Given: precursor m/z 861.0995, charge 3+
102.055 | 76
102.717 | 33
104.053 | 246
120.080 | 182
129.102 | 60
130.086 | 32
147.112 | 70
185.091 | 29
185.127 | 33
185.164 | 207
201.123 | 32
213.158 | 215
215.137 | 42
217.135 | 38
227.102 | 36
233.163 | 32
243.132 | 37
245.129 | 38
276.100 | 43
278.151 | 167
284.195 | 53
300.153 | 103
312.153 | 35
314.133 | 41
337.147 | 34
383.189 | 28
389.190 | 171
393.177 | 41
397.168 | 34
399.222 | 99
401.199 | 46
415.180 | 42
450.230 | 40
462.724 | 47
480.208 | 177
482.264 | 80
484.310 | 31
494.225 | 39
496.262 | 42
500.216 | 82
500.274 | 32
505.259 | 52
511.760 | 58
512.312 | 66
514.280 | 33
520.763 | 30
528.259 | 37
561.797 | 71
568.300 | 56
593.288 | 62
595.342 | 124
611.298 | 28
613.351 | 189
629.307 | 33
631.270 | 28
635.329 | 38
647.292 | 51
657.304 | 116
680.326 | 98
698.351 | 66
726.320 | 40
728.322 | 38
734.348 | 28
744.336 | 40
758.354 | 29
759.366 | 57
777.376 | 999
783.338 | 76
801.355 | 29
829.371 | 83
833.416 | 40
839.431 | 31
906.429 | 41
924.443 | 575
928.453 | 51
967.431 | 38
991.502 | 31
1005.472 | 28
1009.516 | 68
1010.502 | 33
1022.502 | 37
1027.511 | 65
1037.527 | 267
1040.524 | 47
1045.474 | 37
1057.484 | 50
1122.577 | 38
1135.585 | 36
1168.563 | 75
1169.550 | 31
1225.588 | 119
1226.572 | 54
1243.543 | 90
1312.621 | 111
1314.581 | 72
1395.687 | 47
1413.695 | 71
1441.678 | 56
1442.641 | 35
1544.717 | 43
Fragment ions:
  102.055 imm(E)
  104.053 imm(M)
  120.080 imm(F)
  129.102 y1-H2O
  130.086 y1-NH3
  147.112 y1
  185.091 int PS
  185.127 int LA
  185.164 a2
  201.123 int SI
  213.158 b2
  215.137 int LT
  217.135 int ML-CO
  227.102 int PE
  243.132 int LE
  245.129 int ML
  276.100 int SGM
  278.151 y2
  284.195 b3
  300.153 int LAD
  314.133 int PES
  389.190 y7(2+)
  393.177 y3
  399.222 b4
  401.199 int ADLT
  415.180 int TPES
  462.724 y8(2+)
  480.208 y4
  528.259 int PESTL
  593.288 y5
  595.342 b6-H2O
  613.351 b6
  631.270 int PSISDM
  657.304 int PESTLE
  680.326 y6
  759.366 y7-H2O
  777.376 y7
  906.429 y8-H2O
  924.443 y8
  1009.516 b10-H2O
  1037.527 y9
  1168.563 y10
  1225.588 y11
  1312.621 y12
  1395.687 b14-H2O
  1413.695 b14
Match: VLADLTPESTLESGMLFPSISDMK
Posterior probability: 99%
Close rivals: n/a
Chemical formula: C113H185N25O39S2; Calculated monoisotopic mass: 2580.2703 Da; Precursor mass error: +2.5 ppm; Matched intensity: 69%; Backbone bonds with an ion: 16 of 23; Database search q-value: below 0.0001; Neutral mass: 2580.277 Da

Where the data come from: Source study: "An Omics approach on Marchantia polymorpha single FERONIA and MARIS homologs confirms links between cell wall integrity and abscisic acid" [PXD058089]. Sampled organism(s): Marchantia polymorpha. Recorded for this sample: run type: fraction series; material: thallus with rhizoids; pooled conditions: Tak-1, Tak-2, Mpfer-1, Mpmri-1; extract: strong cation exchange fractionation; fraction: SCX fraction 8. Enzyme: trypsin. Mass spectrometer: Q Exactive Plus. Fragmentation method: HCD.